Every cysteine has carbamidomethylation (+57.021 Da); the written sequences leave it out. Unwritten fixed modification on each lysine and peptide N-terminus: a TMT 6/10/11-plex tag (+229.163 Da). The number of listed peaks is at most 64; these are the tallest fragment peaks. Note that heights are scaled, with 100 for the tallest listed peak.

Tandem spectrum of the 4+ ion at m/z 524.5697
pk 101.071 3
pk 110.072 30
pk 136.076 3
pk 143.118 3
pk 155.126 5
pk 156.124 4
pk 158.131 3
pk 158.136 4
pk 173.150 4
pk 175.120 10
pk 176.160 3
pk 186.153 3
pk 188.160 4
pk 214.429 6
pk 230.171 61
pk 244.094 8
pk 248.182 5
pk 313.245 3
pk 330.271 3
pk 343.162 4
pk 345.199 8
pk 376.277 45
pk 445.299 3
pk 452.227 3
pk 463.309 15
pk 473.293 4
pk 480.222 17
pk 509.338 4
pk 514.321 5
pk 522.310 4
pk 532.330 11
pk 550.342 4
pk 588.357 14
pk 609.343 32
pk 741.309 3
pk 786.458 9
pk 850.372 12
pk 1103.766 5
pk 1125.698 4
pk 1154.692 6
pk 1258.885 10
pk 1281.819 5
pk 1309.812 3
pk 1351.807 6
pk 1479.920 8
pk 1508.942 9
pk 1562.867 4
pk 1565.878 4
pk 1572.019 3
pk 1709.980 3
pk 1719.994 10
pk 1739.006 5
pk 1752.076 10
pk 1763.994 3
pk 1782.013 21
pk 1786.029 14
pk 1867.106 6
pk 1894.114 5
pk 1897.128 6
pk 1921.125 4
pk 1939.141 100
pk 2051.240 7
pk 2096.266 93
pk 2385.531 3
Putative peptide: DYSKKPTPDK (prob. 90%)
Theoretical neutral mass: 2094.2496 Da
Error: +0.0 ppm
Intensity explained: 23%
Bonds covered: 4 of 9
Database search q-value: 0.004
Protein match: Pyridoxal phosphate homeostasis protein (PLPBP, O94903)
Stretches of unproven order: Y2-K5, P6-T7, P8-D9
Labelled peaks:
pk 101.071 3 = none
pk 110.072 30 = none
pk 136.076 3 = Imm-Y
pk 143.118 3 = none
pk 155.126 5 = none
pk 156.124 4 = none
pk 158.131 3 = none
pk 158.136 4 = none
pk 173.150 4 = none
pk 175.120 10 = none
pk 176.160 3 = none
pk 186.153 3 = none
pk 188.160 4 = none
pk 214.429 6 = none
pk 230.171 61 = intact tag
pk 244.094 8 = none
pk 248.182 5 = none
pk 313.245 3 = none
pk 330.271 3 = none
pk 343.162 4 = none
pk 345.199 8 = b1+
pk 376.277 45 = y1+
pk 445.299 3 = none
pk 452.227 3 = none
pk 463.309 15 = none
pk 473.293 4 = y2-H2O+
pk 480.222 17 = none
pk 509.338 4 = none
pk 514.321 5 = none
pk 522.310 4 = none
pk 532.330 11 = none
pk 550.342 4 = none
pk 588.357 14 = y3+
pk 609.343 32 = none
pk 741.309 3 = none
pk 786.458 9 = y5+
pk 850.372 12 = none
pk 1103.766 5 = none
pk 1125.698 4 = y6-H2O+
pk 1154.692 6 = none
pk 1258.885 10 = none
pk 1281.819 5 = a5+
pk 1309.812 3 = b5+
pk 1351.807 6 = none
pk 1479.920 8 = none
pk 1508.942 9 = none
pk 1562.867 4 = none
pk 1565.878 4 = none
pk 1572.019 3 = none
pk 1709.980 3 = none
pk 1719.994 10 = b9+
pk 1739.006 5 = none
pk 1752.076 10 = none
pk 1763.994 3 = none
pk 1782.013 21 = none
pk 1786.029 14 = none
pk 1867.106 6 = none
pk 1894.114 5 = none
pk 1897.128 6 = none
pk 1921.125 4 = none
pk 1939.141 100 = none
pk 2051.240 7 = none
pk 2096.266 93 = none
pk 2385.531 3 = none

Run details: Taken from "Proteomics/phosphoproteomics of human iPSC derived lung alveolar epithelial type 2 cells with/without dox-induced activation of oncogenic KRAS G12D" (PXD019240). The specimen is from Homo sapiens. Experimental condition: strain: iPSC line with NKX2-1 GFP and SFTPC tdTomato reporters; material: iPSC-derived alveolar epithelial type 2 cells; genotype: doxycycline-inducible KRAS G12D in AAVS1; extract: whole proteome; tmt mix: doxycycline vs vehicle. For digestion, trypsin was used. The mass spectrometer was Q Exactive HF-X. The software merged each recognised isotope cluster into one peak at charge 1.